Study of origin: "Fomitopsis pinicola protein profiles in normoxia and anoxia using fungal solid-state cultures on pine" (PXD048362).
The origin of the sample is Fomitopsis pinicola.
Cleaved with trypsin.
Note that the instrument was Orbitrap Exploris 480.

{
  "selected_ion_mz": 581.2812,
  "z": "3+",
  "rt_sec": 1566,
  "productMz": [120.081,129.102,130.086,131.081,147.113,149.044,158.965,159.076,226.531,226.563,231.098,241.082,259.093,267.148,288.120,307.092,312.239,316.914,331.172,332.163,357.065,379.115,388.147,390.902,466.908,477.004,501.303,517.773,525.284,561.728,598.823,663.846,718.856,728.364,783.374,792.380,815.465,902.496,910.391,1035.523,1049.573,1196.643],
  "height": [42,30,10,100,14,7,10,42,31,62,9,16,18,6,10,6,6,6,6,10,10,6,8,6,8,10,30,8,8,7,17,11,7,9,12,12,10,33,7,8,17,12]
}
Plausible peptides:
- SAEEEFFSEGKPKEK: high
Mods: none | Molecular formula: C77H116N18O28 | Calculated monoisotopic mass: 1740.8206 Da | Explained intensity: 64% | Backbone bonds with an ion: 8 of 14 | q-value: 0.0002 | From protein: 60S ribosomal protein L6 (FOMPIDRAFT_1022302, S8EKC1) | Protein positions: 175-189 | Order not fixed by the main ion series: S1-A2, E9-K11, P12-E14
Labelled peaks: 120.081 imm F, 129.102 y1-H2O, 130.086 y1-NH3, 131.081 a2, 147.113 y1, 159.076 b2, 231.098 int EE-CO, 241.082 int EE-H2O, 259.093 int EE, 288.120 b3, 501.303 y4, 525.284 y9++, 598.823 y10++, 718.856 y12-H2O++, 783.374 y13-H2O++, 792.380 y13++, 815.465 y7, 902.496 y8, 1049.573 y9, 1196.643 y10